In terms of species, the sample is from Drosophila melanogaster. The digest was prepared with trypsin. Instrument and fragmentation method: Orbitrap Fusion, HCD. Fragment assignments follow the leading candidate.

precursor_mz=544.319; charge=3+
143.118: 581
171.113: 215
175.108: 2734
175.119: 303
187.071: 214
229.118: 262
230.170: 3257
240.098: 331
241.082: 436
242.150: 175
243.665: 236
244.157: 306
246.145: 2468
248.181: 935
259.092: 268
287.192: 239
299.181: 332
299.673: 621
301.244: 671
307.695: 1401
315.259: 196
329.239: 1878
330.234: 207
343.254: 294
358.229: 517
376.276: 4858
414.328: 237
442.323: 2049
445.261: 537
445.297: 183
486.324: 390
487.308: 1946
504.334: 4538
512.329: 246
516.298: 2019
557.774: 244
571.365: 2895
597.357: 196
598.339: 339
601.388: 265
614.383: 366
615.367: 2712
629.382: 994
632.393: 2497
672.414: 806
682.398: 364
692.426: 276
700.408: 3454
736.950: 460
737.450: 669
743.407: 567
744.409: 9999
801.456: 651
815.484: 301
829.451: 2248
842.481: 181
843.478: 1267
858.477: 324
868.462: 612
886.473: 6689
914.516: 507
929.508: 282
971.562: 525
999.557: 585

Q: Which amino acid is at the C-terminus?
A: Lysine, written K.

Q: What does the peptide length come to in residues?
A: 10 residues long.

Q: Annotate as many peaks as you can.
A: 143.118 (internal-GL-CO), 171.113 (internal-GL), 187.071 (internal-EG), 230.170 (whole tag), 241.082 (internal-EE-H2O), 242.150 (internal-LQ), 244.157 (y2-NH3++), 259.092 (internal-EE), 301.244 (a1), 329.239 (b1), 376.276 (y1), 414.328 (a2), 442.323 (b2), 486.324 (y2-H2O), 487.308 (y2-NH3), 504.334 (y2), 571.365 (b3), 614.383 (y3-H2O), 615.367 (y3-NH3), 632.393 (y3), 672.414 (a4), 682.398 (b4-H2O), 700.408 (b4), 801.456 (a5), 829.451 (b5), 858.477 (a6), 868.462 (b6-H2O), 886.473 (b6), 914.516 (y6-NH3), 971.562 (a7), 999.557 (b7)

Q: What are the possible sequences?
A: {"[+229.1629]-VIEEEGLQQK[+229.1629]": 0.99}

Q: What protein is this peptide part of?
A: Alanine--glyoxylate aminotransferase 2-like (CG8745, Q9VU95), residues 339 to 348.

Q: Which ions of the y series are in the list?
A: y1, y2 and y3.